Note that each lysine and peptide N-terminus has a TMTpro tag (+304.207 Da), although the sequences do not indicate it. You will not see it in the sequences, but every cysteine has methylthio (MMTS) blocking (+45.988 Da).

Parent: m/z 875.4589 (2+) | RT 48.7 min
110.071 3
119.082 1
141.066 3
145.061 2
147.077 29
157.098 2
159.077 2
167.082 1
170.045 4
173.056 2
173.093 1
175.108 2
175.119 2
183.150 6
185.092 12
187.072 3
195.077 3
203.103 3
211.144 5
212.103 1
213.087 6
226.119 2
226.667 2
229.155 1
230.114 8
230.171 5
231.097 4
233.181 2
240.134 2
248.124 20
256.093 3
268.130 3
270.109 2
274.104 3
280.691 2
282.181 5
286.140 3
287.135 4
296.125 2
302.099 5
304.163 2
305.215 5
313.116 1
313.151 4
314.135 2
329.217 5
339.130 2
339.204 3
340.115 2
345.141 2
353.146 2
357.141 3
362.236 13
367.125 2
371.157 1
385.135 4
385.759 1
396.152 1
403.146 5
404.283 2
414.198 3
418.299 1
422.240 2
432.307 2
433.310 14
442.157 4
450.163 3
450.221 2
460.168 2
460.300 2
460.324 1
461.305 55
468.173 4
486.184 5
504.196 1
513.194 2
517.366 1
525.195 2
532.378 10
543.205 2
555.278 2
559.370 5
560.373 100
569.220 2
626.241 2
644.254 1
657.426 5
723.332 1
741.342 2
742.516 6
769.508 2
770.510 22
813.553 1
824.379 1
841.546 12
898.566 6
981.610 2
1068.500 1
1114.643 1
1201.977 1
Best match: GVVPLAGTDGETTTQ
Estimated probability: 99%
Elemental formula: C68[13C]7H125N17[15N]2O28 | Source protein: Fructose-bisphosphate aldolase C (ALDOC, P09972) | Organism: Homo sapiens | Measured neutral mass: 1748.903 Da | Cleavage: one end was not made by the enzyme
Interpreted peaks: 141.066 = internal GT-H2O; 145.061 = internal DG-CO; 147.077 = y1; 159.077 = internal GT; 173.056 = internal DG; 175.108 = internal TT-CO; 183.150 = internal PL-CO; 185.092 = internal TT-H2O; 187.072 = internal GE; 203.103 = internal TT; 211.144 = internal PL; 230.114 = y2-H2O; 231.097 = y2-NH3; 248.124 = y2; 256.093 = internal GTD-H2O; 274.104 = internal GTD; 282.181 = internal PLA; 302.099 = internal DGE; 305.215 = tag ion; 339.204 = internal PLAG; 345.141 = internal AGTD; 362.236 = b1; 403.146 = internal TDGE; 433.310 = a2; 450.221 = y4; 461.305 = b2; 532.378 = a3; 555.278 = internal PLAGTD; 560.373 = b3; 657.426 = b4; 742.516 = a5; 770.510 = b5; 813.553 = a6; 841.546 = b6; 898.566 = b7; 981.610 = b8-H2O; 1114.643 = b9

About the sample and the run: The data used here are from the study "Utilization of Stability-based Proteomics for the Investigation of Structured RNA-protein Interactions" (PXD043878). In terms of species, the sample is from Homo sapiens. Sample conditions: strain: LNCaP; material: nuclear lysate. Proteolysis: trypsin. How were the spectra acquired? On Orbitrap Exploris 480, using HCD.